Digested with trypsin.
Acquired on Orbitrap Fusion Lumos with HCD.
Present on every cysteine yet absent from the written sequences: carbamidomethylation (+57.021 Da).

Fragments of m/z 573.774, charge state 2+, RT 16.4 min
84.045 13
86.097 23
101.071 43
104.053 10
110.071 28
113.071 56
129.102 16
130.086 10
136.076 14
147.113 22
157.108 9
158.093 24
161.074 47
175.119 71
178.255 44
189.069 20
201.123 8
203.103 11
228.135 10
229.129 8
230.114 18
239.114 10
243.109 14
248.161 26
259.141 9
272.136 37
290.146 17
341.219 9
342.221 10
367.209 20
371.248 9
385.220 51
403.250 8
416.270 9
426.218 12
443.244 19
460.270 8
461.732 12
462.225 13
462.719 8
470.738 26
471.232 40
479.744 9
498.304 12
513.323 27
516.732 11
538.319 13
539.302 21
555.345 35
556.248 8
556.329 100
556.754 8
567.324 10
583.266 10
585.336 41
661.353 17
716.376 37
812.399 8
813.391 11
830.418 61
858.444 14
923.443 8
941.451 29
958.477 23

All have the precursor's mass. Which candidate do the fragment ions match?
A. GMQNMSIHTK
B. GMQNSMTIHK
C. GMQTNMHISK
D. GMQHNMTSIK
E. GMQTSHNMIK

A = GMQNMSIHTK. Matched b and y ion counts: 10 for A, 7 for B, 5 for C, 5 for D and 5 for E.

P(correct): 99%
Peaks accounted for: 830.418 [y7], 385.220 [y3], 161.074 [a2], 101.071 [immonium Q], 585.336 [y5], 471.232 [y8-17^2+], 716.376 [y6], 941.451 [y8-17], 110.071 [immonium H], 248.161 [y2], 470.738 [y8-18^2+], 958.477 [y8], 86.097 [immonium L/I], 147.113 [y1], 189.069 [b2], 367.209 [y3-18], 129.102 [y1-18], 243.109 [int(QN)], 84.045 [immonium Q-17], 498.304 [y4], 813.391 [y7-17], 567.324 [y5-18], 104.053 [immonium M], 239.114 [int(HT)], 130.086 [y1-17], 479.744 [y8^2+], 201.123 [int(SI)]